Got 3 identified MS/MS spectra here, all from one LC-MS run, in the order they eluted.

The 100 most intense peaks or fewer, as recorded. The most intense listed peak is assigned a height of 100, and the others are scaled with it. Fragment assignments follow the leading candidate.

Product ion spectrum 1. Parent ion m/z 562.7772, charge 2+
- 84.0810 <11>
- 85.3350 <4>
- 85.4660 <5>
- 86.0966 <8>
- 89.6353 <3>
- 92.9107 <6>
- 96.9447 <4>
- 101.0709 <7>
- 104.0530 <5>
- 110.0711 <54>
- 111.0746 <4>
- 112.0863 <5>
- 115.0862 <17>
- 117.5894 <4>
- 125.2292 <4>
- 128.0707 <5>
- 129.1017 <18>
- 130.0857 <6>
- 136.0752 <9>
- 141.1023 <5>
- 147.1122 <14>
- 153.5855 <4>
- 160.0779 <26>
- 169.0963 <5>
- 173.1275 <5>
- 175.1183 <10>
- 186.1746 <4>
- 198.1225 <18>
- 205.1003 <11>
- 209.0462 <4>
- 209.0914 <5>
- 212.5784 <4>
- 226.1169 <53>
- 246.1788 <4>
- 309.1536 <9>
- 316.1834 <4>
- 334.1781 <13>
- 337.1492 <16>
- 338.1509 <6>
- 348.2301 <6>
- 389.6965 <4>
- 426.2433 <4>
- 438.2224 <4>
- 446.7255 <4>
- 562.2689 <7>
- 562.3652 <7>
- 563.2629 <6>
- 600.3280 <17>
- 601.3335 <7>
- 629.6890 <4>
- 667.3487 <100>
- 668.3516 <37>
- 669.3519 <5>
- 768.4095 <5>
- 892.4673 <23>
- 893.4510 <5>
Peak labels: 175.1183 is y1, 426.2433 is y4, 667.3487 is y7, 334.1781 is y7^2, 892.4673 is y9, 389.6965 is y8-NH3^2, 438.2224 is y9-NH3^2, 205.1003 is a2, 101.0709 is immonium Q, 104.0530 is immonium M, 112.0863 is immonium R-NH3, 668.3516 is y7+i, 669.3519 is y7+2i
Plausible peptides:
* MTPQPGSGPPR - 0.90
Modifications: none; Intensity explained: 36%; Protein: Uncharacterized protein (NITMOv2_0581, A0A0K2G8U5); Measured neutral mass: 1123.540 Da; Residues whose order the peaks leave open: M1-T2, P3-Q4, P5-S7, G8-P10

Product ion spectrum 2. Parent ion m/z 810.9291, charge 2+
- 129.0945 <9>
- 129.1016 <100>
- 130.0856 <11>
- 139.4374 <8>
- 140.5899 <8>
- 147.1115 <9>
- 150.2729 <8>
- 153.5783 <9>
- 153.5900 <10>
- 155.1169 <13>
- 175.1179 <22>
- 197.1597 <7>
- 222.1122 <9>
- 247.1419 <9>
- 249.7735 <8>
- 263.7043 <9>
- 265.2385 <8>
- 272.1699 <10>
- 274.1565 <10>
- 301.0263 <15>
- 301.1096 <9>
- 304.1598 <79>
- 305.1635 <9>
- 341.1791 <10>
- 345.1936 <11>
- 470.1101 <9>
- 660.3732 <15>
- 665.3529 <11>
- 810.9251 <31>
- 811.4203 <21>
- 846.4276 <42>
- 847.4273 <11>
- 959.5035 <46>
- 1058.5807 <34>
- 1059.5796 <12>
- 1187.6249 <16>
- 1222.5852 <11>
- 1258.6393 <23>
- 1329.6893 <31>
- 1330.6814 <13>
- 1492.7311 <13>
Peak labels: 175.1179 is y1, 304.1598 is y2, 660.3732 is y5, 846.4276 is y7, 959.5035 is y8, 1058.5807 is y9, 1187.6249 is y10, 1258.6393 is y11, 1329.6893 is y12, 665.3529 is y12^2, 1492.7311 is y13, 274.1565 is b2-H2O, 345.1936 is b3-H2O, 810.9251 is p^2, 305.1635 is y2+i, 811.4203 is p^2+i, 847.4273 is y7+i, 1059.5796 is y9+i, 1330.6814 is y12+i
Plausible peptides:
* KYAAEVLGELKDER - 0.99
Modifications: none; Intensity explained: 60%; Protein: HEAT repeat domain-containing protein (NITMOv2_4495, A0A0K2GJ17); Measured neutral mass: 1619.844 Da; Residues whose order the peaks leave open: G8-E9, L10-D12

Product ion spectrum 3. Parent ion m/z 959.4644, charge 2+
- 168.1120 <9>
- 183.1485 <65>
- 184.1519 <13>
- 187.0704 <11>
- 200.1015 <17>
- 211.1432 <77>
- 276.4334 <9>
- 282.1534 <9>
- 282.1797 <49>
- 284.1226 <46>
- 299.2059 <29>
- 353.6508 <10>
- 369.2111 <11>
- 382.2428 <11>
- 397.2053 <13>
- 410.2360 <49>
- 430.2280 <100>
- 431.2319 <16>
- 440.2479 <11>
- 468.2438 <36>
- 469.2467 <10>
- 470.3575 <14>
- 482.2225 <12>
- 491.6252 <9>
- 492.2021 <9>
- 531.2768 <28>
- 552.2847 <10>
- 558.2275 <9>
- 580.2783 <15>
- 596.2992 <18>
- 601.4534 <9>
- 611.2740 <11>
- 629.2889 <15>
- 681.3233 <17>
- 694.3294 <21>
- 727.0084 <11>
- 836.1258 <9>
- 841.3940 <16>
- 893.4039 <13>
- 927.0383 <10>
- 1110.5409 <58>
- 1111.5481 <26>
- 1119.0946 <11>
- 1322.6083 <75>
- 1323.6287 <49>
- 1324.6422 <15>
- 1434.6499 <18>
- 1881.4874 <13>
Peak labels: 430.2280 is y4, 531.2768 is y5, 694.3294 is y6, 841.3940 is y7, 1110.5409 is y10, 1322.6083 is y12, 187.0704 is b2, 284.1226 is b3, 397.2053 is b4, 468.2438 is b5, 596.2992 is b6, 369.2111 is a4, 440.2479 is a5, 183.1485 is int(PL-CO), 200.1015 is int(AQ), 211.1432 is int(PL), 282.1797 is int(PLA), 410.2360 is int(PLAQ), 482.2225 is int(PDPAT), 629.2889 is int(PDPATF), 681.3233 is int(PATFYT), 184.1519 is int(PL-CO)+i, 431.2319 is y4+i, 469.2467 is b5+i, 1111.5481 is y10+i
Plausible peptides:
* GEPLAQPDPATFYTPGEK - 0.99
Modifications: none; Intensity explained: 72%; Protein: N-ethylmaleimide reductase (nemA, A0A0K2G676); Measured neutral mass: 1916.914 Da; Residues whose order the peaks leave open: G1-E2, P7-D8, P9-T11, P15-K18

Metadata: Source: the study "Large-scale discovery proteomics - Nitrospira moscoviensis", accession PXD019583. Sample from Nitrospira moscoviensis. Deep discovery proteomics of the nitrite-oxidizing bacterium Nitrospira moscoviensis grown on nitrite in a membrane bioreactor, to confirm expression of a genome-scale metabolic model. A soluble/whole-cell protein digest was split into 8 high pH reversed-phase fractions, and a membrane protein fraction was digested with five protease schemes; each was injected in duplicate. Sample details: run type: fraction series; strain: M-1; genome: NZ_CP011801.1; material: cells; medium: NOB mineral salts medium with nitrite; setting: membrane bioreactor, steady state; extract: soluble protein fraction, high pH reversed-phase fractionated; fraction: high pH fraction 3. The digesting enzyme was trypsin. Acquired on Q Exactive.